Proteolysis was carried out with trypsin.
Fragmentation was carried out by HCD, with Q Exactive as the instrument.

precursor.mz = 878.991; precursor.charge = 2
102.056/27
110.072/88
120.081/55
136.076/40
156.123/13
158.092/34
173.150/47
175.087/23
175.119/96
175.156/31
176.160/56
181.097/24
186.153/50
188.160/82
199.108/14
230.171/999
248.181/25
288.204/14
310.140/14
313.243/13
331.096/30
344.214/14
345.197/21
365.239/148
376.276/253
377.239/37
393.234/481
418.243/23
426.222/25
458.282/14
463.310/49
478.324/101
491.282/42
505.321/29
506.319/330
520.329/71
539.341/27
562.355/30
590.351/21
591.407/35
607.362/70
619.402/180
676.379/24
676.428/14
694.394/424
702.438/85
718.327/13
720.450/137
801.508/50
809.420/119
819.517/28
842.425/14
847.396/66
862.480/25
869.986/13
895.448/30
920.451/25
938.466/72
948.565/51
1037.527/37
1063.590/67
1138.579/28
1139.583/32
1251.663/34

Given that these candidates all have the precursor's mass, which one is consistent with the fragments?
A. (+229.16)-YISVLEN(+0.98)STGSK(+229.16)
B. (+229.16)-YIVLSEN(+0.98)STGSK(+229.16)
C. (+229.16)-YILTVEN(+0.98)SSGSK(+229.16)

(+229.16)-YILTVEN(+0.98)SSGSK(+229.16), candidate C. Count of matched b and y ions: 6 for A, 6 for B and 17 for C.

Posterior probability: 0.99
Annotation: y1 = 376.276, y2 = 463.310, y3 = 520.329, y4 = 607.362, y5 = 694.394, y6 = 809.420, y7 = 938.466, y8 = 1037.527, y9 = 1138.579, y10 = 1251.663, b1 = 393.234, b2 = 506.319, b3 = 619.402, b4 = 720.450, b5 = 819.517, b6 = 948.565, b7 = 1063.590, y5-H2O = 676.379, y7-H2O = 920.451, b4-H2O = 702.438, b5-H2O = 801.508, a1 = 365.239, a2 = 478.324, a3 = 591.407, precursor-H2O^2+ = 869.986, immonium E = 102.056, immonium Y = 136.076, intact tag = 230.171, y9 isotope = 1139.583